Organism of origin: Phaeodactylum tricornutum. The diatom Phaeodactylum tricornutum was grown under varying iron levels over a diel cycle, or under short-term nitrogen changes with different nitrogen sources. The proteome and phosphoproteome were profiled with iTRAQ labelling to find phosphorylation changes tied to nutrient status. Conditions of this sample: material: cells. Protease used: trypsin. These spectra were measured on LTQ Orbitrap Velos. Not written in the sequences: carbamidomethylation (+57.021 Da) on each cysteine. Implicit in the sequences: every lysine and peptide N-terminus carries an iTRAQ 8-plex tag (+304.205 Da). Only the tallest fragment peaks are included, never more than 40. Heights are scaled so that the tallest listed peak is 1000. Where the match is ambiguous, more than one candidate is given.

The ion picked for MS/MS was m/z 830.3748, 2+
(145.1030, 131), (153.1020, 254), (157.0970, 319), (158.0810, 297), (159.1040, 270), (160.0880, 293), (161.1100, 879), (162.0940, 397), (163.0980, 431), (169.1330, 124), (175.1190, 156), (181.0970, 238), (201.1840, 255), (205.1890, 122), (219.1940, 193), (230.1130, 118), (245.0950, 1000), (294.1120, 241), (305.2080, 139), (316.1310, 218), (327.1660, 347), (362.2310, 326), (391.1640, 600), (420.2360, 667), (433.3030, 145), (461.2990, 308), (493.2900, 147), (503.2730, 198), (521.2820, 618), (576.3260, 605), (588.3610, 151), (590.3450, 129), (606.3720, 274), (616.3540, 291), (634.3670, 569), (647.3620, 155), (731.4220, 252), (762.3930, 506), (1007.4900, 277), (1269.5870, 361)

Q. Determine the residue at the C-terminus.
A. The residue is glycine (G).

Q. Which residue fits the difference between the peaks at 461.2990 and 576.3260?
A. The gap is 115.0270, which matches aspartate (D), residue mass 115.0269.

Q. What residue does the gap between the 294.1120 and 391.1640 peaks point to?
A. The spacing of 97.0520 matches proline (P), whose residue mass is 97.0528.

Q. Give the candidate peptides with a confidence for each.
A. GVDADSTGFDPM(+15.99)AG [0.95]

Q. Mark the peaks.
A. y3-64 (230.1130), y3 (294.1120), PM(+15.99)A internal (316.1310), y4-64 (327.1660), b1 (362.2310), y4 (391.1640), a2 (433.3030), b2 (461.2990), b3 (576.3260), b4 (647.3620), b5 (762.3930), b8 (1007.4900), b10 (1269.5870)